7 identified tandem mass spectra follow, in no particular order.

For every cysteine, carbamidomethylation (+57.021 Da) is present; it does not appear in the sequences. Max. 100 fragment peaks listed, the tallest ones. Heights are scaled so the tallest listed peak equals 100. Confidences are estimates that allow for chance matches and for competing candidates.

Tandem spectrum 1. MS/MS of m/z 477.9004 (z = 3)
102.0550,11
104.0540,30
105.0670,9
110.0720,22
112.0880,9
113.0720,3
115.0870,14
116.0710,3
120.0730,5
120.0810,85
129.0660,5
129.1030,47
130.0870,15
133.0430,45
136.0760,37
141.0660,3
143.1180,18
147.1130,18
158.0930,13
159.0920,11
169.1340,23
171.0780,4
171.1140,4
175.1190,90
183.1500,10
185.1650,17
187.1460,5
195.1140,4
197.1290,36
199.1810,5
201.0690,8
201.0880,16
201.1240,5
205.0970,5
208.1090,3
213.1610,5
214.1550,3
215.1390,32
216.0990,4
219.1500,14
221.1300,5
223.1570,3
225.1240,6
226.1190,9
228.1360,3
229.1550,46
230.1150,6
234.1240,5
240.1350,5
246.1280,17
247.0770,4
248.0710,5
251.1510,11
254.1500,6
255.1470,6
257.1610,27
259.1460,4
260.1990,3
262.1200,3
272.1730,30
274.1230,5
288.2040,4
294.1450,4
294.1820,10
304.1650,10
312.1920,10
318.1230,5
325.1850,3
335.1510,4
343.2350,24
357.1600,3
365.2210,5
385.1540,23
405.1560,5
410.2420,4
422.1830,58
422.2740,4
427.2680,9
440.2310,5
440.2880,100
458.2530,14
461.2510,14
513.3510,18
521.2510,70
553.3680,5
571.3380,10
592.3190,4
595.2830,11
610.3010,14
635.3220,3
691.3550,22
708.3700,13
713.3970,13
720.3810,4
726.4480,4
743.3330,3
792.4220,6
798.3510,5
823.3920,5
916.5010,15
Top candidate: KNFYGMGIVSCR, 0.99
Labelled peaks:
m/z 175.12: y1
m/z 120.08: imm(F)
m/z 521.25: y4
m/z 422.18: y3
m/z 133.04: imm(C(cam))
m/z 136.08: imm(Y)
m/z 104.05: imm(M)
m/z 691.36: y6
m/z 610.30: b5
m/z 158.09: y1-NH3
m/z 595.28: y10 2+
m/z 226.12: b2-NH3
m/z 112.09: imm(R-NH3)
m/z 405.16: y3-NH3
m/z 318.12: y2-NH3
m/z 335.15: y2
m/z 113.07: b2-H2O 2+

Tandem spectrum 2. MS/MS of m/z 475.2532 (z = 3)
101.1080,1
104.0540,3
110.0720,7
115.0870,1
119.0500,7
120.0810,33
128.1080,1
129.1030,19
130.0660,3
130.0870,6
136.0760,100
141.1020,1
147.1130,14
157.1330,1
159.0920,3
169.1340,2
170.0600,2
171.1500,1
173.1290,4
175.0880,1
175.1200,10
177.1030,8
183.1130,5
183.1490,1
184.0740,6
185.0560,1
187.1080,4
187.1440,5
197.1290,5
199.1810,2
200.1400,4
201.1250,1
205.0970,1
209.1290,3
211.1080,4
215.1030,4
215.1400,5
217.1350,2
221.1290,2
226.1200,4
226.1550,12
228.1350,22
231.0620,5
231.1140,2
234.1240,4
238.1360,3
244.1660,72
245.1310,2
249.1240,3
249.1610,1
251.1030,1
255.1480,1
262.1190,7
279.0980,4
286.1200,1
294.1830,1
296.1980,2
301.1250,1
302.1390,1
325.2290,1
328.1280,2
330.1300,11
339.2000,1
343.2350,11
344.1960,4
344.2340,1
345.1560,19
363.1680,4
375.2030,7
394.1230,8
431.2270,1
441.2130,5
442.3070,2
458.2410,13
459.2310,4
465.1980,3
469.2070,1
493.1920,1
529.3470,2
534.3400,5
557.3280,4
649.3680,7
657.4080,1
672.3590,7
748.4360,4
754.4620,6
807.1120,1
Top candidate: INFTLYDDVVPK, 0.99
Labelled peaks:
m/z 136.08: imm(Y)
m/z 244.17: y2
m/z 120.08: imm(F)
m/z 228.14: b2
m/z 129.10: y1-H2O
m/z 345.16: internal NFT-H2O
m/z 147.11: y1
m/z 458.24: b4-H2O
m/z 226.16: y2-H2O
m/z 330.13: internal DDV
m/z 343.24: y3
m/z 394.12: internal YDD
m/z 375.20: b3
m/z 262.12: internal NF
m/z 672.36: y6
m/z 130.09: y1-NH3
m/z 187.14: internal TL-CO
m/z 197.13: internal VP
m/z 231.06: internal DD
m/z 215.14: internal TL
m/z 215.10: internal DV
m/z 557.33: y5
m/z 187.11: internal DV-CO
m/z 279.10: internal YD
m/z 363.17: internal NFT
m/z 234.12: internal NF-CO
m/z 200.14: a2
m/z 211.11: b2-NH3
m/z 249.12: internal FT
m/z 296.20: internal VVP
m/z 231.11: internal FT-H2O
m/z 169.13: internal VP-CO
m/z 442.31: y4
m/z 221.13: internal FT-CO
m/z 493.19: internal YDDV
m/z 251.10: internal YD-CO
m/z 101.11: imm(K)

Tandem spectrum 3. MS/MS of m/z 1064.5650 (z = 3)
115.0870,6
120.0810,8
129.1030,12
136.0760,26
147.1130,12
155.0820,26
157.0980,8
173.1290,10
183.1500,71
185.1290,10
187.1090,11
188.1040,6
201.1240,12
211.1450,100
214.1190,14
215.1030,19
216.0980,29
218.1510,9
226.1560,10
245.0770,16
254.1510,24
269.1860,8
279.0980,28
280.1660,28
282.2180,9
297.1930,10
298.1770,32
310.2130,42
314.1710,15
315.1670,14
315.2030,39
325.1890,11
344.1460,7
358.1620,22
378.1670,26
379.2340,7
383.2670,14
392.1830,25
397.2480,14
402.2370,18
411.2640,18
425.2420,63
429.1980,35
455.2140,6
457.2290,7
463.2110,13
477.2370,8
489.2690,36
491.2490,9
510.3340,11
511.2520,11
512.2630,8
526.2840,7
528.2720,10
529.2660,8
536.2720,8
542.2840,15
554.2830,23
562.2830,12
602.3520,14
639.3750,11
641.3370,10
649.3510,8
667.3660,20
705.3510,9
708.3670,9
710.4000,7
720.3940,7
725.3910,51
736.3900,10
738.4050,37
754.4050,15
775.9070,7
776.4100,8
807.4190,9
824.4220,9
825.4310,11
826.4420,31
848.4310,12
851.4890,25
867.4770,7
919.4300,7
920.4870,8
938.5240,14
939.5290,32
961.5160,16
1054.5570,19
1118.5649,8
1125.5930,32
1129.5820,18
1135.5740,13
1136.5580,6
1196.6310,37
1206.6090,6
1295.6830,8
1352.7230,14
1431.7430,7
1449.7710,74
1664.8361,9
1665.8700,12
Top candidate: LSPLVDELALYDVVNTPGVAADLSHISSPAK, 0.99
Labelled peaks:
m/z 1449.77: y15
m/z 425.24: internal PLVD
m/z 725.39: y15 2+
m/z 310.21: internal PLV
m/z 315.20: y3
m/z 1196.63: y12
m/z 489.27: y5
m/z 429.20: internal DELA
m/z 939.53: y9
m/z 1125.59: y11
m/z 298.18: b3
m/z 826.44: y8
m/z 280.17: b3-H2O
m/z 378.17: internal YDV
m/z 136.08: imm(Y)
m/z 392.18: internal LYD
m/z 254.15: internal PGV
m/z 554.28: internal PLVDE
m/z 358.16: internal DEL
m/z 667.37: internal PLVDEL
m/z 1054.56: y10
m/z 411.26: b4
m/z 402.24: y4
m/z 314.17: internal ELA
m/z 754.41: b7
m/z 315.17: internal VNT
m/z 397.25: internal SPLV
m/z 383.27: a4
m/z 938.52: b9
m/z 602.35: y6
m/z 1352.72: y14
m/z 201.12: b2
m/z 129.10: y1-H2O
m/z 147.11: y1
m/z 510.33: b5
m/z 325.19: internal PGVA
m/z 511.25: internal PGVAAD
m/z 297.19: y3-H2O
m/z 173.13: a2
m/z 736.39: b7-H2O
m/z 491.25: internal LYDV
m/z 824.42: y17-NH3 2+
m/z 218.15: y2
m/z 477.24: internal YDVV
m/z 776.41: y16 2+ isotope
m/z 457.23: internal LVDE
m/z 344.15: internal VDE
m/z 775.91: y16 2+
m/z 867.48: b8

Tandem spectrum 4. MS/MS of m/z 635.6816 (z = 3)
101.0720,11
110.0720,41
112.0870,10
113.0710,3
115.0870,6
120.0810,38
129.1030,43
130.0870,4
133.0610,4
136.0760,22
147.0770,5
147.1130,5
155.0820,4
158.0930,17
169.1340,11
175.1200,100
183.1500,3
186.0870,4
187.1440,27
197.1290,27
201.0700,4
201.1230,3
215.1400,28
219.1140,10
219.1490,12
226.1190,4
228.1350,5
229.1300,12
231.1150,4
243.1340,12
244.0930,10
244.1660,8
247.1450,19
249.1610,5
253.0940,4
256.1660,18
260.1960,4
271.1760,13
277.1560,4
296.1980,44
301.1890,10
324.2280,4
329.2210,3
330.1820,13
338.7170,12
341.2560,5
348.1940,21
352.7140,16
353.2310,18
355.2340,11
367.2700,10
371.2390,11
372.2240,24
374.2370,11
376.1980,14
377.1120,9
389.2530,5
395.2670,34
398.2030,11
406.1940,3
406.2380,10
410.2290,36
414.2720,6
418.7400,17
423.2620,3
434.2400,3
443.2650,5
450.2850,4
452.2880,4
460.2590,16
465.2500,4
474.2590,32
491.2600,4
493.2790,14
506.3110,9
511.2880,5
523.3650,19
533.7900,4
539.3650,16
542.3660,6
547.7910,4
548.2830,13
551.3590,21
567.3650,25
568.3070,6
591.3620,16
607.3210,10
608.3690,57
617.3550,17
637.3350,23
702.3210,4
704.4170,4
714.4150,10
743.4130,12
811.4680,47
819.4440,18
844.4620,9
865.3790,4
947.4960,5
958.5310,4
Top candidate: TIRPVHDQFPGDKLGPK, 0.99
Labelled peaks:
m/z 811.47: y8
m/z 129.10: y1-H2O
m/z 110.07: imm(H)
m/z 120.08: imm(F)
m/z 410.23: b7 2+
m/z 474.26: b8 2+
m/z 215.14: b2
m/z 187.14: a2
m/z 197.13: b2-H2O
m/z 567.37: b5
m/z 819.44: b7
m/z 353.23: b3-H2O
m/z 539.37: a5
m/z 352.71: b6 2+
m/z 101.07: imm(Q)
m/z 398.20: internal PGDK
m/z 371.24: b3
m/z 301.19: y3
m/z 406.24: y8 2+
m/z 112.09: imm(R-NH3)
m/z 714.42: y7
m/z 244.17: y2
m/z 568.31: internal PGDKLG
m/z 414.27: y4
m/z 542.37: y5
m/z 147.11: y1
m/z 947.50: b8
m/z 511.29: internal PGDKL
m/z 130.09: y1-NH3
m/z 704.42: b6
m/z 465.25: b8-H2O 2+
m/z 547.79: b9 2+
m/z 958.53: y9
m/z 450.29: b4-H2O

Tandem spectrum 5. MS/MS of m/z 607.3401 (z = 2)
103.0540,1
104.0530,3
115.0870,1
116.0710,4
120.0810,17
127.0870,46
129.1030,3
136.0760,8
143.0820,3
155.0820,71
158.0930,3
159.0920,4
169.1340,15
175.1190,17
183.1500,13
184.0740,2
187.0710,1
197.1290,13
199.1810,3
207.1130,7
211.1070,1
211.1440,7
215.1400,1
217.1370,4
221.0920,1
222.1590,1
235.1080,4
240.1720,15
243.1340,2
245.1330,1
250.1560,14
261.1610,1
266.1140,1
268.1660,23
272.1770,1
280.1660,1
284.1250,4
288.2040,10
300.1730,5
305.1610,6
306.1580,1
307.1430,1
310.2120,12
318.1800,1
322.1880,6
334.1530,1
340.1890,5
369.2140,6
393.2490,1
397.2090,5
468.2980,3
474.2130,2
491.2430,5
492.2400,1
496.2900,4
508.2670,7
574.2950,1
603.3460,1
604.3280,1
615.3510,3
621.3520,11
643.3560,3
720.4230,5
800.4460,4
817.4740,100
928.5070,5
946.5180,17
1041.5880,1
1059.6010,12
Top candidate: GPLEPVLWFR, 0.99
Labelled peaks:
m/z 817.47: y6
m/z 155.08: b2
m/z 127.09: a2
m/z 268.17: b3
m/z 175.12: y1
m/z 946.52: y7
m/z 120.08: imm(F)
m/z 169.13: internal PV-CO
m/z 240.17: a3
m/z 250.16: b3-H2O
m/z 183.15: internal PL-CO
m/z 197.13: internal PV
m/z 310.21: internal PVL
m/z 1059.60: y8
m/z 621.35: y4
m/z 211.14: internal PL
m/z 508.27: y3
m/z 322.19: y2
m/z 305.16: y2-NH3
m/z 369.21: a4
m/z 340.19: internal PLE
m/z 397.21: b4
m/z 491.24: y3-NH3
m/z 928.51: y7-H2O
m/z 720.42: y5
m/z 300.17: internal LW
m/z 800.45: y6-NH3
m/z 496.29: internal PVLW
m/z 159.09: imm(W)
m/z 158.09: y1-NH3
m/z 243.13: internal LE
m/z 1041.59: y8-H2O
m/z 603.35: y4-H2O
m/z 272.18: internal LW-CO
m/z 604.33: y4-NH3
m/z 215.14: internal LE-CO
m/z 306.16: internal WF-CO
m/z 334.15: internal WF

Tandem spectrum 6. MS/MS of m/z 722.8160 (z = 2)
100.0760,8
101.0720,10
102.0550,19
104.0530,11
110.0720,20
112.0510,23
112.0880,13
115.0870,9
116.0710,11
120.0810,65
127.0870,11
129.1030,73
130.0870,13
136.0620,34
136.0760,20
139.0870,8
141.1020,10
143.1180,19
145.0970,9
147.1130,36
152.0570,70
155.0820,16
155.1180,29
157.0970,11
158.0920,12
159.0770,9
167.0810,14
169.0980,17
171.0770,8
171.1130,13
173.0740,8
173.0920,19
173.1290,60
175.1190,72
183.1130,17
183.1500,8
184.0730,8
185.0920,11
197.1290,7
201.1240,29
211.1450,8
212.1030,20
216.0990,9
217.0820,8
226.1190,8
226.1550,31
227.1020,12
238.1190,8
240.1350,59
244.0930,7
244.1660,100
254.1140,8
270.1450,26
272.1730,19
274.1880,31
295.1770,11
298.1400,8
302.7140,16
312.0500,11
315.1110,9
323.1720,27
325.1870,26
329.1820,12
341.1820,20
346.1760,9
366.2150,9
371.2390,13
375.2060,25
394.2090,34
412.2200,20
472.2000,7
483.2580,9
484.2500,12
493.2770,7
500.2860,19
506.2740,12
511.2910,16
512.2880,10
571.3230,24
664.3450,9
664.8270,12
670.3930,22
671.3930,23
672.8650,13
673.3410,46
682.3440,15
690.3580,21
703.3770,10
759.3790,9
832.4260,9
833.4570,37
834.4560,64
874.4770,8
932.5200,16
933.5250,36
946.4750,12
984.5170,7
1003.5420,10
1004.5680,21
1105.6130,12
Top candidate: SLS(ph)MNESQIMPK, 0.90; or S(ph)LSMNESQIMPK, 0.10
Positional isomers that this scan does not fully resolve.
Labelled peaks under the best match:
m/z 244.17: y2
m/z 129.10: y1-H2O
m/z 173.13: a2
m/z 147.11: y1
m/z 226.16: y2-H2O
m/z 201.12: b2
m/z 270.15: b3-H3PO4
m/z 375.21: y3
m/z 102.06: imm(E)
m/z 183.11: b2-H2O
m/z 130.09: y1-NH3
m/z 946.48: y8
m/z 104.05: imm(M)
m/z 703.38: y6
m/z 101.07: imm(Q)
m/z 832.43: y7

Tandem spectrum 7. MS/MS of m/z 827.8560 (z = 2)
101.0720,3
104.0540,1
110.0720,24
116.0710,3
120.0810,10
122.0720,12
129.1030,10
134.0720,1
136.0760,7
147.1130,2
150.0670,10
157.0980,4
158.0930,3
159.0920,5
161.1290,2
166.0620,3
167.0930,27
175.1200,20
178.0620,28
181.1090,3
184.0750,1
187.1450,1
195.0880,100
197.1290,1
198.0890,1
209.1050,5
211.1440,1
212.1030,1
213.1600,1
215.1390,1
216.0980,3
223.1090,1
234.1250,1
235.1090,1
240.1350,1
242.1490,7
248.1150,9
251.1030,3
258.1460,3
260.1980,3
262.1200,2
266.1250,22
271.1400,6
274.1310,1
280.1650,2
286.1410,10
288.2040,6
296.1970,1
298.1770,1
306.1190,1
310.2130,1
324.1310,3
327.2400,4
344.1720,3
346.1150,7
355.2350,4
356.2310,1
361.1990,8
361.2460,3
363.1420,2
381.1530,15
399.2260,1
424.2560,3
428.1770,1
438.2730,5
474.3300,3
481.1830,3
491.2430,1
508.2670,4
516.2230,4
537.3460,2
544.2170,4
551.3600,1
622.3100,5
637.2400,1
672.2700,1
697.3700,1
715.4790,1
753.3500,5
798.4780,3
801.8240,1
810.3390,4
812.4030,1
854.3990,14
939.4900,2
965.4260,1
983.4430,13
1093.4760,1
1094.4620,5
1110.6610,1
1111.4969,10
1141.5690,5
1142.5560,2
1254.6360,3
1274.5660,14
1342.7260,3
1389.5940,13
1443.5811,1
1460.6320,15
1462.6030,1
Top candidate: GHADYQETMNFWR, 0.99
Labelled peaks:
m/z 195.09: b2
m/z 167.09: a2
m/z 110.07: imm(H)
m/z 266.13: b3
m/z 175.12: y1
m/z 1460.63: y11
m/z 381.15: b4
m/z 1274.57: y9
m/z 854.40: y6
m/z 1389.59: y10
m/z 983.44: y7
m/z 120.08: imm(F)
m/z 1111.50: y8
m/z 248.12: b3-H2O
m/z 361.20: y2
m/z 136.08: imm(Y)
m/z 209.11: internal HA
m/z 753.35: y5
m/z 622.31: y4
m/z 159.09: imm(W)
m/z 508.27: y3
m/z 516.22: a5
m/z 544.22: b5
m/z 344.17: y2-NH3
m/z 324.13: internal HAD
m/z 158.09: y1-NH3
m/z 181.11: internal HA-CO
m/z 101.07: imm(Q)
m/z 363.14: b4-H2O
m/z 262.12: internal NF
m/z 965.43: y7-H2O
m/z 234.13: internal NF-CO
m/z 104.05: imm(M)
m/z 491.24: y3-NH3
m/z 672.27: b6

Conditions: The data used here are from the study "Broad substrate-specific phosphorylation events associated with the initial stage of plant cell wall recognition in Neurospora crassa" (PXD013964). Sample organism: Neurospora crassa. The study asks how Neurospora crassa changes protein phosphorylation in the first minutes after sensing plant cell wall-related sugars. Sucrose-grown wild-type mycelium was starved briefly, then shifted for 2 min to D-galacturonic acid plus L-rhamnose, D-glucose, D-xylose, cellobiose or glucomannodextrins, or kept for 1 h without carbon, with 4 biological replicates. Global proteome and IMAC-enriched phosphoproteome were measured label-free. Digestion: trypsin. Note that the instrument was Q Exactive.